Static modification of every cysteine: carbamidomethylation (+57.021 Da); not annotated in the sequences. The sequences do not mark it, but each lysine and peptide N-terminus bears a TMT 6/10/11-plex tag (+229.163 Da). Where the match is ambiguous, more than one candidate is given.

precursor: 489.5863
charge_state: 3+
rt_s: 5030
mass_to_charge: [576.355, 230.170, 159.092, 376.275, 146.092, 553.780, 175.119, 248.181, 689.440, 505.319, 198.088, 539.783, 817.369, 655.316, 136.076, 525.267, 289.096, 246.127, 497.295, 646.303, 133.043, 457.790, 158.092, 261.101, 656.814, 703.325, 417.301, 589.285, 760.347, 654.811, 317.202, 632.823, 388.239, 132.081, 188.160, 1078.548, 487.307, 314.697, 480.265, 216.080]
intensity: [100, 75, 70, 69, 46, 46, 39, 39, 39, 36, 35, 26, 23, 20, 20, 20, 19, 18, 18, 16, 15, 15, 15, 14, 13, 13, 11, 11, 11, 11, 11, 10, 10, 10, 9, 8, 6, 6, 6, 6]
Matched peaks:
mz,ion
175.119,y1
589.285,y6
646.303,y7
703.325,y8
760.347,y9
817.369,y10
317.202,b1
480.265,b2
525.267,b10++
553.780,b11++
158.092,y1-NH3
136.076,imm Y
159.092,imm W
230.170,tag ion
Likeliest peptide: SYR[Methyl]GGGGGGGGWR [0.90]
Modifications: methylation on R3
Chemical formula: C60[13C]4H96N21[15N]O18
Calculated mass: 1465.7377 Da
Mass error: -0.5 ppm
Explained intensity: 38%
Cleavages seen: 10 of 12
Organism: Homo sapiens
Neutral mass: 1465.737 Da

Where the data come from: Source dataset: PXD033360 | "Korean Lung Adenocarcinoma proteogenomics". Derived from Homo sapiens. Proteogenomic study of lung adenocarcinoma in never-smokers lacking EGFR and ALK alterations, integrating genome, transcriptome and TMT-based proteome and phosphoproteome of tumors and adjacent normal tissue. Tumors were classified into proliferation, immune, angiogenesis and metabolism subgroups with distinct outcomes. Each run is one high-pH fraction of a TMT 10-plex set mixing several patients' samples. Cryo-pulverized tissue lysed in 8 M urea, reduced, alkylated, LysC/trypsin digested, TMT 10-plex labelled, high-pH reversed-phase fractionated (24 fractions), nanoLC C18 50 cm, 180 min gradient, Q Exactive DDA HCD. Conditions of this sample: material: lung tissue; clinical group: never-smoker lung adenocarcinoma without EGFR or ALK alteration; extract: tryptic peptides, high-pH reversed-phase fraction, global proteome; fraction: 15. Proteins were subjected to digestion with trypsin. Spectra were acquired by HCD fragmentation; the instrument was Q Exactive.